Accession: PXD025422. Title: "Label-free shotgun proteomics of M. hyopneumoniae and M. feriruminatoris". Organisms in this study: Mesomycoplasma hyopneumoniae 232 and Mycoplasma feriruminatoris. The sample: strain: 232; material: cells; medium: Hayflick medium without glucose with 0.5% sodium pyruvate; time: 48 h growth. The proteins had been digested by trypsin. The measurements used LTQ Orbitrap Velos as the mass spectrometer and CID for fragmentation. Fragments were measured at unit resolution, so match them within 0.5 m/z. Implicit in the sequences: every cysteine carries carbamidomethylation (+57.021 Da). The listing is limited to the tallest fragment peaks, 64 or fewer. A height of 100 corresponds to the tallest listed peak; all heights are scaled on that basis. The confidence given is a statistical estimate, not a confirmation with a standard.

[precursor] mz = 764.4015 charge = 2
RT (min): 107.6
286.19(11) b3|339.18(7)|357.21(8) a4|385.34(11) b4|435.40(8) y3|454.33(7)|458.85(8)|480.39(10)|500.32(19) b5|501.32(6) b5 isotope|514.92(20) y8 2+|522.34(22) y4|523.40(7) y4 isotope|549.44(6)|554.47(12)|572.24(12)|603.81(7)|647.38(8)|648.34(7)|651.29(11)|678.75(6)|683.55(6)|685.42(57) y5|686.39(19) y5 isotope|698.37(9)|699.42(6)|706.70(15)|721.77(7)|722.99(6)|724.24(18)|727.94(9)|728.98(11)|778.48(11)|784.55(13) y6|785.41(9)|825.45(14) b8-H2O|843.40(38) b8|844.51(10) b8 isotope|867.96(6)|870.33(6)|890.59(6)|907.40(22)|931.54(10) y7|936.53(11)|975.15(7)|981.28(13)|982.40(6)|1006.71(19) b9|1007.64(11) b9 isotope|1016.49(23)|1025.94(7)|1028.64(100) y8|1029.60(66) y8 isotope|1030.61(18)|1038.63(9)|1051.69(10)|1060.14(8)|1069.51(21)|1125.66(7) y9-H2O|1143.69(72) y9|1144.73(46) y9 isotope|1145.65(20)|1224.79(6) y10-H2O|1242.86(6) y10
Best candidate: GN(deam)LVDPFVYSFIR
Est. probability: 0.90
PTMs: deamidation on N2
Formula: C73H106N16O20
Calculated monoisotopic mass: 1526.7769 Da
Cleavages seen: 8 of 12
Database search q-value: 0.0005
Protein: Uncharacterized protein (mhp493, Q600G2)
Taxon: Mesomycoplasma hyopneumoniae
Measured neutral mass: 1526.788 Da
Order not fixed by the main ion series: G1-L3, F11-R13